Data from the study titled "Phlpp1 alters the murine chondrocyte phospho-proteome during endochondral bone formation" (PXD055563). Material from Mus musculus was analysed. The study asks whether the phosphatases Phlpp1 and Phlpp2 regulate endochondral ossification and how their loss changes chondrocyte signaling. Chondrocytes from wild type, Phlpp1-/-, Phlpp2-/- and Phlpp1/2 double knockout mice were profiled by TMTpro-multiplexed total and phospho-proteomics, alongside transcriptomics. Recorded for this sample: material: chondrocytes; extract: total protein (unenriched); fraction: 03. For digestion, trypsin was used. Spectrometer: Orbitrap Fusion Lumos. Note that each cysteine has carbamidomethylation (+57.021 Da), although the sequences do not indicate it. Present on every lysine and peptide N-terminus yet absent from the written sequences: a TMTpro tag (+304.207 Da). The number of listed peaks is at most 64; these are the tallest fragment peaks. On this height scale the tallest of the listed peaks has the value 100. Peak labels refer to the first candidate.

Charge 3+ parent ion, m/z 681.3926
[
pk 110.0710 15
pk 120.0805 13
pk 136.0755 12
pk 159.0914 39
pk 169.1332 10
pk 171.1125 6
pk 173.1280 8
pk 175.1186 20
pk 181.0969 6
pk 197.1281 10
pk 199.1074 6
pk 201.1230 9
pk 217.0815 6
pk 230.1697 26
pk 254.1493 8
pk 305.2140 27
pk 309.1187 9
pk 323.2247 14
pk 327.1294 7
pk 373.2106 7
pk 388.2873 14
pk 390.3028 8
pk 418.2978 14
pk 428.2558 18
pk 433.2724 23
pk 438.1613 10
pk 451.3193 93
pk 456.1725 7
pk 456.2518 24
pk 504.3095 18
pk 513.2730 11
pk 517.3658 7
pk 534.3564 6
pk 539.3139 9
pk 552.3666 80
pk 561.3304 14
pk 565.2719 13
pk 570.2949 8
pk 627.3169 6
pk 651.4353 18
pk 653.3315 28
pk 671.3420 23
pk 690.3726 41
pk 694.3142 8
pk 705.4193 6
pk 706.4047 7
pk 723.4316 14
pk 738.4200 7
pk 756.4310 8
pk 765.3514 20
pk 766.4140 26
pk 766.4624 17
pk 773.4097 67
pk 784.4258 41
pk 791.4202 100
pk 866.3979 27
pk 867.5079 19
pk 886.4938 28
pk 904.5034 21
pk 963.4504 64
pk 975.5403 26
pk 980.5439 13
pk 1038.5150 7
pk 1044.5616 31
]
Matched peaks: 451.3193: y1 +K | 552.3666: y2 +T | 651.4353: y3 +V | 766.4624: y4 +D | 867.5079: y5 +T | 433.2724: b1 +Q | 504.3095: b2 +A | 561.3304: b3 +G | 690.3726: b4 +E | 791.4202: b5 +T | 904.5034: b6 +I | 975.5403: b7 +A | 534.3564: y2-H2O | 773.4097: b5-H2O | 886.4938: b6-H2O | 1044.5616: b8-H2O | 173.1280: int. SL-CO | 201.1230: int. SL | 217.0815: int. TD | 373.2106: int. TIAS | 305.2140: cleaved tag
Leading candidate: QAGETIASLTDVTK
Posterior probability: 99%
PTMs: only the fixed ones | Error: +0.4 ppm | Matched intensity: 50% | Cleavages seen: 12 of 13 | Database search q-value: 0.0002 | Measured neutral mass: 2041.156 Da | Order not fixed by the main ion series: S8-L9